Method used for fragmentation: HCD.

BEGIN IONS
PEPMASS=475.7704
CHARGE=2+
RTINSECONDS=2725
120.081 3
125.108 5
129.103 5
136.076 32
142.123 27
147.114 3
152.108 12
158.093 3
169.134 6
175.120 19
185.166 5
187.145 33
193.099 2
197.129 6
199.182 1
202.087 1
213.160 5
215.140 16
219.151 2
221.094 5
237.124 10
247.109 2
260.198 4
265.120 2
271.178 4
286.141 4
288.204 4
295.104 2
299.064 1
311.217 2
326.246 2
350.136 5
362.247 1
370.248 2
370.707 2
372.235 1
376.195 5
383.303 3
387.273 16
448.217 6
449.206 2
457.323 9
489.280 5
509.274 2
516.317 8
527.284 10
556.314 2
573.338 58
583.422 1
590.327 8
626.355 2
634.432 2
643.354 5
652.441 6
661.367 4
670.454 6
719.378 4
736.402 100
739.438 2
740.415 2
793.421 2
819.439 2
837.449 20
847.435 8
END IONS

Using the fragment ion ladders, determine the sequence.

With a charge of 2+, the precursor at m/z 475.7704 amounts to 949.526 Da as a neutral molecule.

Reading from the C-terminal end, the y series starts at water plus a proton (19.018):
y1 175.120: +156.102 = R
y2 288.204: +113.084 = L/I
y3 387.273: +99.069 = V
y4 516.317: +129.044 = E
y5 573.338: +57.021 = G
y6 736.402: +163.064 = Y
y7 837.449: +101.047 = T
Going from the last y ion to the whole peptide (MH+): 113.08 = L/I

The spectrum matches LTYGEVLR, whose calculated mass is 949.523 Da. The masses do not tell L from I, so that choice is not read from the ladders.

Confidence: confident, 99%
Labelled peaks: y6+ (736.402) | y5+ (573.338) | a2+ (187.145) | Imm-Y (136.076) | y7+ (837.449) | y1+ (175.120) | y3+ (387.273) | b2+ (215.140) | int. TY-CO (237.124) | y4+ (516.317) | b2-H2O+ (197.129) | int. YG (221.094) | int. YGE (350.136) | int. VL-CO (185.166) | int. VL (213.160) | int. GEV (286.141) | y2+ (288.204) | y2-NH3+ (271.178) | y6-NH3+ (719.378) | y1-NH3+ (158.093) | int. TY-H2O (247.109) | y7-H2O+ (819.439) | int. YGEV (449.206) | int. YG-CO (193.099) | y3-NH3+ (370.248) | int. TY (265.120) | y5-NH3+ (556.314)